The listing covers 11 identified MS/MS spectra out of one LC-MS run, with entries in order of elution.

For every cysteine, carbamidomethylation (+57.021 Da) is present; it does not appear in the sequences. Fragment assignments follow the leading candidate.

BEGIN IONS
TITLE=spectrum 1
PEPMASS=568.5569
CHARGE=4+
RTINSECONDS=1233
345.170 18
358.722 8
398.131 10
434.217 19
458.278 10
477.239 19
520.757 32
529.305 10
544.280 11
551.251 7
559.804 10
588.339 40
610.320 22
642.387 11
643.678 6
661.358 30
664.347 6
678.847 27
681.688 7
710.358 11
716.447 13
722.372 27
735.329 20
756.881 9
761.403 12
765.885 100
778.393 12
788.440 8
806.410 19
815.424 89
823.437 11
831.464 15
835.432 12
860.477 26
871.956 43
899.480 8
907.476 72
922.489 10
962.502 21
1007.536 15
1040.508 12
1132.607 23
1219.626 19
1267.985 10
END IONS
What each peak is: y(7)++ at 358.722, b(5)+ at 529.305, y(6)+ at 588.339, y(12)++ at 610.320, b(6)+ at 642.387, y(13)++ at 678.847, y(14)++ at 722.372, y(15)-H2O++ at 756.881, y(15)++ at 765.885, b(15)++ at 778.393, y(16)-H2O++ at 806.410, y(16)++ at 815.424, y(8)+ at 831.464, y(17)++ at 871.956, y(18)++ at 907.476, y(9)+ at 962.502, y(11)+ at 1132.607, y(12)+ at 1219.626
First choice: TKDIALVSSHSAVMDKSTVGPK
Confidence: 0.99
Theoretical neutral mass: 2270.1940 Da
Mass error: +2.0 ppm
Intensity explained: 62%
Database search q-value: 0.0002

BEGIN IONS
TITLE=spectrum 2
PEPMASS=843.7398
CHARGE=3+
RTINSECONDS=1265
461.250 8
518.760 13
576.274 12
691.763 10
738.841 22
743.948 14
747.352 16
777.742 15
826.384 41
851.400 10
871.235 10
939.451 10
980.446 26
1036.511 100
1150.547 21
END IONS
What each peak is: y(4)+ at 461.250, y(9)++ at 518.760, y(5)+ at 576.274, b(14)-NH3++ at 738.841, b(14)++ at 747.352, y(7)+ at 826.384, b(8)+ at 851.400, y(8)+ at 939.451, b(9)+ at 980.446, y(9)+ at 1036.511, y(10)+ at 1150.547
First choice: ANQGLTHEEPSSKNPLSYDTQGR
Confidence: 0.90
Theoretical neutral mass: 2528.1892 Da
Mass error: +3.3 ppm
Intensity explained: 85%
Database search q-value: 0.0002

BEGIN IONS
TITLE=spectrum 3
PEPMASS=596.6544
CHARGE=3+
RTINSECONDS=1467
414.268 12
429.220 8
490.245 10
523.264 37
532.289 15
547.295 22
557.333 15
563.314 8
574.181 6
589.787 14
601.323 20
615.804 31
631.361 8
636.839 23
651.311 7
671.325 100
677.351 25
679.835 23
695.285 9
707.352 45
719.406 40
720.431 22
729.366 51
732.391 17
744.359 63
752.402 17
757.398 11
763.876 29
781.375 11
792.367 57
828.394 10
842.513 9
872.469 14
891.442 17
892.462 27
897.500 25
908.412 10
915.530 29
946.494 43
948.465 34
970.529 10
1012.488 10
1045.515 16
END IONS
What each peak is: b(4)+ at 414.268, y(10)++ at 523.264, b(11)-H2O++ at 547.295, y(5)+ at 563.314, y(6)+ at 677.351, y(7)+ at 792.367, y(8)+ at 891.442, b(9)+ at 897.500, y(9)+ at 948.465, y(10)+ at 1045.515
First choice: SVKVTIDPGVDNSDTLK
Confidence: 0.90
Theoretical neutral mass: 1786.9313 Da
Mass error: +5.6 ppm
Intensity explained: 25%
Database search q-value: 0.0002

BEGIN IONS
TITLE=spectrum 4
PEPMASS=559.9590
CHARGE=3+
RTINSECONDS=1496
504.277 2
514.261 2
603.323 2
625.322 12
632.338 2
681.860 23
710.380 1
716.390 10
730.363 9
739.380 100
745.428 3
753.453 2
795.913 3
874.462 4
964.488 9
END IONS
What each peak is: int DIER at 514.261, y(5)+ at 603.323, y(10)++ at 625.322, y(11)++ at 681.860, y(12)-H2O++ at 730.363, y(12)++ at 739.380, y(13)++ at 795.913, y(8)+ at 964.488
First choice: SLDIERPTYSNLNR
Confidence: 0.90
Theoretical neutral mass: 1676.8482 Da
Mass error: +4.2 ppm
Intensity explained: 86%
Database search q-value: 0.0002

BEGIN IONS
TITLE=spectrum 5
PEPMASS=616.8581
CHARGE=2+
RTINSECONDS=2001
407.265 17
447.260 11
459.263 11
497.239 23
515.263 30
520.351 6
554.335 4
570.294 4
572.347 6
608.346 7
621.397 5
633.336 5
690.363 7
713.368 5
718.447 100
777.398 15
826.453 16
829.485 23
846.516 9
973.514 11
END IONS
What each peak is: y(3)+ at 407.265, int PTIF at 459.263, b(4)+ at 515.263, y(4)+ at 520.351, int PTIFL at 572.347, p-NH3++ at 608.346, y(5)+ at 621.397, b(6)+ at 713.368, y(6)+ at 718.447, b(7)+ at 826.453, y(7)-NH3+ at 829.485, y(7)+ at 846.516, b(8)+ at 973.514
First choice: (-17.03)-QFKQPTIFLK
Confidence: 0.99
Theoretical neutral mass: 1231.6965 Da
Mass error: +4.2 ppm
Intensity explained: 78%
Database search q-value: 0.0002

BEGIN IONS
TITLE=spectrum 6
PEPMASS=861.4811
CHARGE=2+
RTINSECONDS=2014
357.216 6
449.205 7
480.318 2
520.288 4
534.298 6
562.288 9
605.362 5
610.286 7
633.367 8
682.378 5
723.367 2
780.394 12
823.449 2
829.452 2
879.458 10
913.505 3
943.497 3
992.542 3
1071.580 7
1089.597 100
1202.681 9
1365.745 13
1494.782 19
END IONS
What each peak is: b(3)+ at 357.216, int PIVGI at 480.318, y(5)+ at 610.286, b(5)+ at 633.367, y(6)+ at 723.367, y(7)+ at 780.394, y(8)+ at 879.458, y(9)+ at 992.542, y(10)-H2O+ at 1071.580, y(10)+ at 1089.597, y(11)+ at 1202.681, y(12)+ at 1365.745, y(13)+ at 1494.782
First choice: VKEYIPIVGISDFNK
Confidence: 0.99
Theoretical neutral mass: 1720.9400 Da
Mass error: +4.5 ppm
Intensity explained: 81%
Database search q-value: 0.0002

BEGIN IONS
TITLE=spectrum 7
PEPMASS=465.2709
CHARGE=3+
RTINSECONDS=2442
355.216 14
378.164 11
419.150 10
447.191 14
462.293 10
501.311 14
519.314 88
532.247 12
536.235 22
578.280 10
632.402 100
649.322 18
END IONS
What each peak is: int YVD at 378.164, y(4)+ at 462.293, y(5)-H2O+ at 501.311, y(5)+ at 519.314, b(5)+ at 578.280, y(6)+ at 632.402, b(6)+ at 649.322
First choice: ISYVDAILGTTLK
Confidence: 0.90
Theoretical neutral mass: 1392.7864 Da
Mass error: +3.2 ppm
Intensity explained: 78%
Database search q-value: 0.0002

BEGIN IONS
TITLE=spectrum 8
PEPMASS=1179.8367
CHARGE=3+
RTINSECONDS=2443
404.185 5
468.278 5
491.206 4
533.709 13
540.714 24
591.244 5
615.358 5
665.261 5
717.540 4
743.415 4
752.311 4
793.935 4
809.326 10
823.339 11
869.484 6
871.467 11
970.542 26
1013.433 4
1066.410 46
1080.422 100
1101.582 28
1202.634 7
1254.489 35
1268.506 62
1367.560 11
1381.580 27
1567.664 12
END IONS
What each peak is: y(4)+ at 404.185, b(5)+ at 468.278, y(10)++ at 533.709, b(6)+ at 615.358, b(7)+ at 743.415, y(7)+ at 752.311, y(8)+ at 809.326, b(8)+ at 871.467, b(9)+ at 970.542, y(10)+ at 1066.410, y(21)++ at 1080.422, y(12)+ at 1254.489, y(13)+ at 1367.560
First choice: TPLGVFQQVM(+15.99)TCSSCNGTGEISTPCGTCSGDGR
Confidence: 0.90
Theoretical neutral mass: 3536.4735 Da
Mass error: +4.2 ppm
Intensity explained: 58%
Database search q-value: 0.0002

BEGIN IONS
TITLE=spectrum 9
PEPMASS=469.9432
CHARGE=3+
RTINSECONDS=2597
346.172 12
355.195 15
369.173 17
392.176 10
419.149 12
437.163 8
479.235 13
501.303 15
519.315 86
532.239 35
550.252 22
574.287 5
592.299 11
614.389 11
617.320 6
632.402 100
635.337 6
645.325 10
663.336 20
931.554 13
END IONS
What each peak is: y(5)-H2O+ at 501.303, y(5)+ at 519.315, b(5)-H2O+ at 574.287, b(5)+ at 592.299, y(6)-H2O+ at 614.389, y(6)+ at 632.402, b(6)-H2O+ at 645.325, b(6)+ at 663.336, y(9)+ at 931.554
First choice: ISYIDAILGTTLK
Confidence: 0.90
Theoretical neutral mass: 1406.8021 Da
Mass error: +4.0 ppm
Intensity explained: 64%
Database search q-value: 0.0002

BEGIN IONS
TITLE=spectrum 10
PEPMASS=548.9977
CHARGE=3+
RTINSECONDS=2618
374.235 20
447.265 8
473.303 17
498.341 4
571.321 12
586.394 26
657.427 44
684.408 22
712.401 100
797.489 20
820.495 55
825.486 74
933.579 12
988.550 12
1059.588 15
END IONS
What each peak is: int YALV at 447.265, y(5)+ at 586.394, y(6)+ at 657.427, a(6)+ at 684.408, b(6)+ at 712.401, a(7)+ at 797.489, y(7)+ at 820.495, b(7)+ at 825.486, y(8)+ at 933.579, b(8)+ at 988.550, b(9)+ at 1059.588
First choice: RALEEILYALVVQK
Confidence: 0.90
Theoretical neutral mass: 1643.9610 Da
Mass error: +6.2 ppm
Intensity explained: 88%
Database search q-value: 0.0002

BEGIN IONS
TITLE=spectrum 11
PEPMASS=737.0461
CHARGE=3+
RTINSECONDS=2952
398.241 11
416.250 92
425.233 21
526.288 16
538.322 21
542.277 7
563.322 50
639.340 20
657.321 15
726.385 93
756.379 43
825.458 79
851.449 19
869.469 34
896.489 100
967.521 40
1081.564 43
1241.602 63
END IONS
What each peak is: y(4)-H2O+ at 398.241, y(4)+ at 416.250, int PLDVL at 538.322, b(5)+ at 542.277, y(5)+ at 563.322, b(6)+ at 657.321, y(6)+ at 726.385, b(7)+ at 756.379, y(7)+ at 825.458, b(8)-H2O+ at 851.449, b(8)+ at 869.469, y(8)+ at 896.489, y(9)+ at 967.521, y(10)+ at 1081.564, y(11)+ at 1241.602
First choice: TETPLDVLVCNAAVYFPTAK
Confidence: 0.99
Theoretical neutral mass: 2208.1137 Da
Mass error: +1.3 ppm
Intensity explained: 93%
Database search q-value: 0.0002

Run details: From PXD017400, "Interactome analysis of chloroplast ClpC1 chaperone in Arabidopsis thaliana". The sample was prepared from Arabidopsis thaliana. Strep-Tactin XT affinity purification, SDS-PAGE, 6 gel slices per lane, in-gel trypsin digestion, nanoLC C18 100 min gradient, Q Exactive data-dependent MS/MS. Experimental condition: material: rosette leaf, StrepTactin affinity eluate. Digested with trypsin. Spectrometer: Q Exactive.